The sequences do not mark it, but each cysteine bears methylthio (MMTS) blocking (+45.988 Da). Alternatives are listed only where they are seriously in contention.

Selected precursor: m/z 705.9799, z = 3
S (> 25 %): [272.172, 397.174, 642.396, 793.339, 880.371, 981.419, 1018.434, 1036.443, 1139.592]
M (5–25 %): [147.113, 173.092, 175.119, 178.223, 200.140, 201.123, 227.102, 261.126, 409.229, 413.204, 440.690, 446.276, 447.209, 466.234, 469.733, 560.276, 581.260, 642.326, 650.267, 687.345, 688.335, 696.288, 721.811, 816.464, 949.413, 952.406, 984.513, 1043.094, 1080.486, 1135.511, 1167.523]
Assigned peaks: y1 (147.113), y4 (466.234), y5 (581.260), y6 (696.288), y7 (793.339), y7 2+ (397.174), y8 (880.371), y8 2+ (440.690), y9 (981.419), y10 (1080.486), y11 (1167.523), b2 (200.140), b9 (949.413), b10 (1036.443), b11 (1135.511), b10-H2O (1018.434), int. VT (201.123), int. PE (227.102), int. PESV (413.204)
Hits:
#1 AKPESVSTCSVTSPDDMSTK | near certain
Chemical formula: C84H142N22O35S3
Precursor mass error: +0.4 ppm
Backbone bonds with an ion: 10 of 19
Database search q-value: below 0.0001
Organism: Mus musculus

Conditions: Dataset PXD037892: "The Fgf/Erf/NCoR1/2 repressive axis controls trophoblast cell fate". Biological source: Mus musculus. The digestion used trypsin. MS2 fragmentation method: HCD.